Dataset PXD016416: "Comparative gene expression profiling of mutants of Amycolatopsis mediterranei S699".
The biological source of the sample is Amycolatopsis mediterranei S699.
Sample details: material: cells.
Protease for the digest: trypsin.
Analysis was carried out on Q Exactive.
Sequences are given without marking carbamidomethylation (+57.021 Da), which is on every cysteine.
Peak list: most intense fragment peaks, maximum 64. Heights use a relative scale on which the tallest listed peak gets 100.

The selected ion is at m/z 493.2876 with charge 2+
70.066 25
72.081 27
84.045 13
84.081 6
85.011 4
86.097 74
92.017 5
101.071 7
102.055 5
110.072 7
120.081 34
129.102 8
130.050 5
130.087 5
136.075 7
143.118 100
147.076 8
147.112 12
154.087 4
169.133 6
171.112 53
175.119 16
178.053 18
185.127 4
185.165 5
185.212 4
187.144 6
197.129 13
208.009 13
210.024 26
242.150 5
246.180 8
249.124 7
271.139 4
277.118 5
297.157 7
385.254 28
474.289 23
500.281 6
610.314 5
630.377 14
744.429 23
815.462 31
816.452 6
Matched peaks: 143.118 a(2) | 86.097 imm. L/I | 171.112 b(2) | 815.462 y(8) | 72.081 imm. V | 744.429 y(7) | 474.289 y(4) | 630.377 y(6) | 84.045 imm. E-H2O | 147.112 y(1) | 246.180 y(2) | 129.102 y(1)-H2O | 84.081 imm. K-NH3 | 102.055 imm. E | 242.150 b(3) | 130.087 y(1)-NH3 | 271.139 int(NGV) | 185.127 int(LA)
Candidates, best first:
1) GLANGVVEVK [99%]
Modifications: none
Formula: C43H76N12O14
Monoisotopic mass: 984.5604 Da
Error: +0.3 ppm
Explained intensity: 60%
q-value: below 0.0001
Protein: Proline--tRNA ligase (proS, A0A9R0U7E2)